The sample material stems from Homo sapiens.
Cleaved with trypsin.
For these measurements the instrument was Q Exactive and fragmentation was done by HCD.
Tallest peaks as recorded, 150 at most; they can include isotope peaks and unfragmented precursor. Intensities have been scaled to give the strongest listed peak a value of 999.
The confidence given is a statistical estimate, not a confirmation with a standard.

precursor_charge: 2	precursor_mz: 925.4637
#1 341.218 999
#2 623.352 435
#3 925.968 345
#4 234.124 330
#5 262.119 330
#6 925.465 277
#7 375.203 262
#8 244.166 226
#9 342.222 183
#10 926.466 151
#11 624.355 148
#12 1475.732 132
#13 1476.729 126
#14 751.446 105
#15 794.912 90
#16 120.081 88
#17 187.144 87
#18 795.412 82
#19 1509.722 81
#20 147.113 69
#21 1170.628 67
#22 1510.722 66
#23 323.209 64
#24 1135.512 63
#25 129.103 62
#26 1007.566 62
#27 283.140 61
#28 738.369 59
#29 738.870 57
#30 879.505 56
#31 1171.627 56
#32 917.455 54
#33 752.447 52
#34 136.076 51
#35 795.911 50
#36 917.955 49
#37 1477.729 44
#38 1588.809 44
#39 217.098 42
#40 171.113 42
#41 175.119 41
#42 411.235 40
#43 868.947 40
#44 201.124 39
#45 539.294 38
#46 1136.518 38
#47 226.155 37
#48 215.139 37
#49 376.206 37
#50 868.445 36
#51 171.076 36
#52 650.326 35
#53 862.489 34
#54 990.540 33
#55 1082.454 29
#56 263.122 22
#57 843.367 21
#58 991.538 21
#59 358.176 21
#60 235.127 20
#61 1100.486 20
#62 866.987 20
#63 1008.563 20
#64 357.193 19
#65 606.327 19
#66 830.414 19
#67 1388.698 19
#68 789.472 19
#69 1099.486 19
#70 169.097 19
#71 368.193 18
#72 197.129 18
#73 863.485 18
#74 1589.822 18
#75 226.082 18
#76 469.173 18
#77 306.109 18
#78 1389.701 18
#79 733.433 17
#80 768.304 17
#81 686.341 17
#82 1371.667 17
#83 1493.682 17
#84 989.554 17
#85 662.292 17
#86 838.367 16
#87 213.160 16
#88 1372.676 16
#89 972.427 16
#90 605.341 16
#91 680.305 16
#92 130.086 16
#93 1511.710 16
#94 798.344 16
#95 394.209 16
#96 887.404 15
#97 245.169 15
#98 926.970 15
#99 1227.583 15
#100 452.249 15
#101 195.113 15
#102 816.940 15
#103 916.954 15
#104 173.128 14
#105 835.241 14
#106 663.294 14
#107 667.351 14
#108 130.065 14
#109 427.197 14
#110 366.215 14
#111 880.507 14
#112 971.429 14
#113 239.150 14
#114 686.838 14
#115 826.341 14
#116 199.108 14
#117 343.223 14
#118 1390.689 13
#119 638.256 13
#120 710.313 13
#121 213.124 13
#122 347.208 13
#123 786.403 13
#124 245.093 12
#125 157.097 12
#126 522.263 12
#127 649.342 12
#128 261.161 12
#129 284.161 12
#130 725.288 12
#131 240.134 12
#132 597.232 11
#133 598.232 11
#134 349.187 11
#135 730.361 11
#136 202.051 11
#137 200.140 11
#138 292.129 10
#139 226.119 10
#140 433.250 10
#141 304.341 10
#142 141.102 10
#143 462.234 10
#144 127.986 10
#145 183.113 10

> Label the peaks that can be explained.
147.11 -> y1 | 244.17 -> y2 | 341.22 -> y3 | 623.35 -> y6 | 751.45 -> y7 | 879.51 -> y8 | 1007.57 -> y9 | 1170.63 -> y10 | 1388.70 -> y11 | 868.45 -> y14++ | 462.23 -> b4 | 680.31 -> b5 | 843.37 -> b6 | 971.43 -> b7 | 1099.49 -> b8 | 1227.58 -> b9 | 1509.72 -> b12 | 129.10 -> y1-H2O | 130.09 -> y1-NH3 | 226.16 -> y2-H2O | 323.21 -> y3-H2O | 452.25 -> y4-NH3 | 606.33 -> y6-NH3 | 990.54 -> y9-NH3 | 1371.67 -> y11-NH3 | 686.34 -> y11-NH3++ | 662.29 -> b5-H2O | 826.34 -> b6-NH3 | 1082.45 -> b8-NH3 | 916.95 -> precursor-NH3++ | 925.47 -> precursor++ | 195.11 -> int PP | 226.12 -> int QP | 283.14 -> int PGQ | 292.13 -> int YQ | 411.24 -> int QKPG | 638.26 -> int W[Dioxidation]YQQ | 136.08 -> imm(Y) | 245.17 -> y2 isotope | 342.22 -> y3 isotope | 343.22 -> y3 2nd isotope | 624.36 -> y6 isotope | 663.29 -> b5-H2O isotope | 686.84 -> y11-NH3++ isotope | 752.45 -> y7 isotope | 868.95 -> y14++ isotope | 880.51 -> y8 isotope | 925.97 -> precursor++ isotope | 926.47 -> precursor++ 2nd isotope | 926.97 -> precursor++ 3rd isotope | 972.43 -> b7 isotope | 991.54 -> y9-NH3 isotope | 1008.56 -> y9 isotope | 1100.49 -> b8 isotope | 1171.63 -> y10 isotope | 1372.68 -> y11-NH3 isotope | 1389.70 -> y11 isotope | 1510.72 -> b12 isotope

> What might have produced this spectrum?
NYLAW[Dioxidation]YQQKPGQPPK
Reliability: 0.90

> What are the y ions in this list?
y1, y2, y3, y6, y7, y8, y9, y10, y11 and y14.

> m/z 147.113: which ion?
The peak at m/z 147.113 is y1: the last residue (K), charge 1+.